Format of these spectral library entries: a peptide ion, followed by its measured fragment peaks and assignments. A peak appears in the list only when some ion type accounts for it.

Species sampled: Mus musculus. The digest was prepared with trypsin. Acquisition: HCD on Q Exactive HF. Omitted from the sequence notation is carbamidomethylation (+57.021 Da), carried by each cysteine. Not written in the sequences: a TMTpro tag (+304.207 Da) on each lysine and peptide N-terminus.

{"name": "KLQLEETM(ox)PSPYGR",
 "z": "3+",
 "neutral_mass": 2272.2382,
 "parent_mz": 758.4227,
 "mz": [136.08, 158.09, 175.12, 232.14, 305.21, 369.26, 425.80, 475.23, 489.83, 492.26, 546.38, 579.29, 610.90, 659.32, 675.42, 676.34, 716.94, 725.94, 726.44, 737.09, 737.52, 860.43, 989.47, 1118.51, 1231.60, 1359.65, 1472.74],
 "ab": [16, 22, 84, 27, 95, 87, 52, 30, 66, 69, 25, 12, 83, 13, 41, 100, 16, 19, 21, 66, 22, 55, 52, 41, 31, 27, 41],
 "label": ["imm Y", "y1-NH3+", "y1+", "y2+", "whole tag", "b1++", "b2++", "y4-NH3+", "b3++", "y4+", "b4++", "y5+", "b5++", "y6-NH3+", "b6++", "y6+", "b7-H2O++", "b7++", "b7++ isotope", "parent-CH4SO+++", "b1+", "y8-CH4SO+", "y9-CH4SO+", "y10-CH4SO+", "y11-CH4SO+", "y12-CH4SO+", "y13-CH4SO+"]}
Estimated confidence: confident

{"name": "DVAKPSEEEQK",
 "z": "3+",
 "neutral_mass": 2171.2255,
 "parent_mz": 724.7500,
 "mz": [305.21, 419.24, 420.24, 443.18, 451.32, 491.31, 511.83, 519.31, 562.35, 579.38, 590.35, 603.42, 603.87, 668.39, 690.41, 700.28, 708.42, 732.91, 791.95, 792.45, 797.43, 827.47, 837.47, 966.51, 1022.65, 1053.54, 1132.58, 1150.59],
 "ab": [96, 6, 100, 7, 85, 9, 47, 38, 17, 26, 55, 8, 6, 6, 6, 5, 21, 11, 6, 6, 7, 6, 15, 7, 20, 11, 10, 92],
 "label": ["whole tag", "y4++", "b1+", "internal PSEE", "y1+", "a2+", "b4++", "b2+", "a3+", "y2+", "b3+", "internal VAK", "b6++", "b7++", "y3-H2O+", "internal PSEEEQ", "y3+", "b8++", "y8++", "y8++ isotope", "b9++", "y9++", "y4+", "y5+", "b4+", "y6+", "y7-H2O+", "y7+"]}
Estimated confidence: confident

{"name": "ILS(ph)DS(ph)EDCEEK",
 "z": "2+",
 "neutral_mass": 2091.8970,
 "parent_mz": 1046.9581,
 "mz": [305.21, 390.30, 418.30, 451.32, 531.38, 562.35, 580.36, 600.40, 691.39, 709.41, 715.43, 869.44, 984.46, 1182.53],
 "ab": [93, 66, 100, 97, 26, 13, 35, 9, 6, 4, 23, 21, 6, 6],
 "label": ["whole tag", "a1+", "b1+", "y1+", "b2+", "y2-H2O+", "y2+", "b3-H3PO4+", "y3-H2O+", "y3+", "b4-H3PO4+", "y4+", "y5+", "y7-H3PO4+"]}
Estimated confidence: confident

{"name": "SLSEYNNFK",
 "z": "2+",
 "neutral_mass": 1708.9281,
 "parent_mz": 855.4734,
 "mz": [120.08, 136.08, 217.08, 229.09, 278.11, 305.21, 364.25, 376.16, 392.25, 451.32, 477.34, 487.32, 505.33, 564.37, 574.35, 592.36, 598.39, 693.41, 695.40, 703.40, 712.43, 721.41, 809.45, 826.47, 884.47, 972.51, 989.54, 998.51, 1094.54, 1095.53, 1112.56, 1118.58, 1188.58, 1205.62, 1231.63, 1259.62, 1318.70],
 "ab": [7, 11, 3, 3, 5, 71, 18, 4, 100, 83, 18, 16, 38, 8, 11, 39, 55, 22, 6, 13, 29, 72, 10, 26, 23, 4, 12, 33, 3, 5, 34, 7, 5, 11, 10, 15, 4],
 "label": ["imm F", "imm Y", "internal SE", "internal NN", "internal YN", "whole tag", "a1+", "internal NNF", "b1+", "y1+", "a2+", "b2-H2O+", "b2+", "a3+", "b3-H2O+", "b3+", "y2+", "a4+", "y3-NH3+", "b4-H2O+", "y3+", "b4+", "y4-NH3+", "y4+", "b5+", "y5-NH3+", "y5+", "b6+", "b7-H2O+", "b7-NH3+", "b7+", "y6+", "y7-NH3+", "y7+", "a8+", "b8+", "y8+"]}
Estimated confidence: confident

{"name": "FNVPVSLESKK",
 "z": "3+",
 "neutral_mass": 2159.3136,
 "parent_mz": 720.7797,
 "mz": [120.08, 169.13, 197.13, 201.12, 266.15, 284.16, 305.21, 424.29, 442.31, 451.32, 452.28, 485.83, 520.34, 526.29, 538.33, 550.35, 566.33, 606.90, 637.40, 650.41, 665.39, 739.46, 748.47, 762.45, 844.49, 861.51, 883.62, 948.54, 970.65, 1043.62, 1081.69, 1099.70, 1190.67, 1212.78, 1299.81, 1495.94],
 "ab": [14, 9, 6, 3, 8, 6, 38, 18, 3, 37, 38, 7, 4, 3, 7, 5, 100, 4, 48, 7, 82, 3, 18, 3, 3, 6, 6, 7, 16, 5, 3, 6, 5, 3, 6, 17],
 "label": ["imm F", "internal VP-CO", "internal VP", "internal SL", "internal PVS-H2O", "internal PVS", "whole tag", "a1+", "y2++", "y1+", "b1+", "y3++", "internal SK", "internal PVSLE", "a2+", "y4++", "b2+", "y5++", "a3+", "y6++", "b3+", "y8-H2O++", "y8++", "b4+", "b5-NH3+", "b5+", "y2+", "b6+", "y3+", "b7-H2O+", "y4-H2O+", "y4+", "b8+", "y5+", "y6+", "y8+"]}
Estimated confidence: confident